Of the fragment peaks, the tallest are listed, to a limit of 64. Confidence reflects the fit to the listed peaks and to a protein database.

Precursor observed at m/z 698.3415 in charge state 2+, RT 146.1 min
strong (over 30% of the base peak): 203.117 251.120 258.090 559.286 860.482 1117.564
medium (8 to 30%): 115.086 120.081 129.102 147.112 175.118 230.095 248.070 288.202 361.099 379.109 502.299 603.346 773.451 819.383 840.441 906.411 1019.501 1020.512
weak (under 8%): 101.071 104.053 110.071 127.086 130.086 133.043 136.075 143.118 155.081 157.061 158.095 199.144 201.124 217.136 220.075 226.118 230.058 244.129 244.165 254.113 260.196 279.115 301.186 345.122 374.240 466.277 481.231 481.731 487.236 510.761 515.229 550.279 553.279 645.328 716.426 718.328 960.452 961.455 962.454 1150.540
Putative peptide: FMPC[+57.0215]SGLTGANLK
Assignment confidence: 0.50
Other possibilities: FMPC[+57.0215]SGLTGANIK (prob. 0.50)
I/L variants: identical fragment masses.
Identified fragments for the first candidate: y1 = 147.112, y2 = 260.196, y3 = 374.240, y5 = 502.299, y6 = 603.346, y7 = 716.426, y8 = 773.451, y9 = 860.482, y10 = 1020.512, y10(2+) = 510.761, y11 = 1117.564, y11(2+) = 559.286, b2 = 279.115, y1-18 = 129.102, y1-17 = 130.086, y11-18(2+) = 550.279, a2 = 251.120, internal C[+57.0215]S-28 = 220.075, internal C[+57.0215]S-18 = 230.058, internal PC[+57.0215]-28 = 230.095, internal C[+57.0215]S = 248.070, internal PC[+57.0215] = 258.090, internal PC[+57.0215]S = 345.122, internal PC[+57.0215]SGL = 515.229, imm. M = 104.053, imm. F = 120.081, imm. C(cam) = 133.043

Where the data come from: The sample analysed here came from Homo sapiens. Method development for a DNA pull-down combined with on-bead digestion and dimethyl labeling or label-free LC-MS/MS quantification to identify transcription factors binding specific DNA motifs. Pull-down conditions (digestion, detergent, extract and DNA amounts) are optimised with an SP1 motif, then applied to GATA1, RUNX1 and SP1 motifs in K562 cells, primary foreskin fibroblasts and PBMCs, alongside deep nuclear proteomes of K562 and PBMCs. The spectra were recorded with HCD fragmentation.